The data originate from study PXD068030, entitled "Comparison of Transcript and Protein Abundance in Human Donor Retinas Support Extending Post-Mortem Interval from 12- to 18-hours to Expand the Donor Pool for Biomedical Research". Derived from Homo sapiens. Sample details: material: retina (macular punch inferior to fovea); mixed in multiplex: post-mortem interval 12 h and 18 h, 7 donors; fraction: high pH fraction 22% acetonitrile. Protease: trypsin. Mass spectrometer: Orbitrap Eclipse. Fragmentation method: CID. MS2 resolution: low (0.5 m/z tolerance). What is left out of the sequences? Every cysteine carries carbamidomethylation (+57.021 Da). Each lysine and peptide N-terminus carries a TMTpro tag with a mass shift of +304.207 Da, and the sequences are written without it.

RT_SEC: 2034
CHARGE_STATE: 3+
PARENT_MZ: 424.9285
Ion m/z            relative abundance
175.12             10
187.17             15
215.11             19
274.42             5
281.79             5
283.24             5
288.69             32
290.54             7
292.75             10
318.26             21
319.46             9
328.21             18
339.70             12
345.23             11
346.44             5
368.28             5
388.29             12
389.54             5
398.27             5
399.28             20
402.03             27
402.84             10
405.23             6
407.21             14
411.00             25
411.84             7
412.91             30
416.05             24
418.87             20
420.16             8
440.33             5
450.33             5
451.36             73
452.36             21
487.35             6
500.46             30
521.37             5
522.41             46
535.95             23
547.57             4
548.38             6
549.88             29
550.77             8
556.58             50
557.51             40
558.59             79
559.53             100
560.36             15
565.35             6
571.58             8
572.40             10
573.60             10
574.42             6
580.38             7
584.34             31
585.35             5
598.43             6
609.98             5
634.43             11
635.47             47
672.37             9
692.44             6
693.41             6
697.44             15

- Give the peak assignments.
  175.12: y_1 +R; 388.29: y_3 +NV; 487.35: y_4 +V; 584.34: y_5 +P; 292.75: y_5(2+); 697.44: y_6 +L; 420.16: b_1 +D; 288.69: b_2(2+) +R; 345.23: b_3(2+) +L; 500.46: b_6(2+) +PVN; 549.88: b_7(2+) +V; 672.37: b_3-17; 548.38: a_2; 585.35: y_5+i

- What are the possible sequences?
  1. DRLPVNVR | high

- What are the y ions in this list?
  y1, y3, y4, y5 and y6.

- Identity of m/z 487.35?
  The signal at m/z 487.35 corresponds to y_4, namely the last 4 residues (VNVR), charge 1+.

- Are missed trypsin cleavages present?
  Yes; the enzyme missed 1, after R2.